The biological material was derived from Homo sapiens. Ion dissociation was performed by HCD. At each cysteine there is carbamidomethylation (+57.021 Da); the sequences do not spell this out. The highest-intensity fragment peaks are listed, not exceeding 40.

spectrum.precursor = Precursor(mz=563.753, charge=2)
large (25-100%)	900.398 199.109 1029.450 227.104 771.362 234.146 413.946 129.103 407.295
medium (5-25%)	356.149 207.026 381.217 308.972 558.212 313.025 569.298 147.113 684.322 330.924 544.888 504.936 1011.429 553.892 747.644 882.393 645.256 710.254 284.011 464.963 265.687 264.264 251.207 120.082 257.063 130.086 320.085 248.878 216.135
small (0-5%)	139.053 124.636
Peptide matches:
#1 PEESDSTFSK | very high, 99%
Mods: none | Share of listed intensity explained: 71% | Backbone bonds with an ion: 8 of 9 | Protein: G2 and S phase-expressed protein 1 (GTSE1, Q9NYZ3) | Location: 612-621 | Protein's organism: Homo sapiens | Order not shown by the fragments: S6-T7
Assigned peaks: 120.082 -> immonium F, 129.103 -> y1-H2O, 130.086 -> y1-NH3, 147.113 -> y1, 199.109 -> a2, 216.135 -> y2-H2O, 227.104 -> b2, 234.146 -> y2, 356.149 -> b3, 381.217 -> y3, 558.212 -> b5, 569.298 -> y5, 684.322 -> y6, 771.362 -> y7, 882.393 -> y8-H2O, 900.398 -> y8, 1011.429 -> y9-H2O, 1029.450 -> y9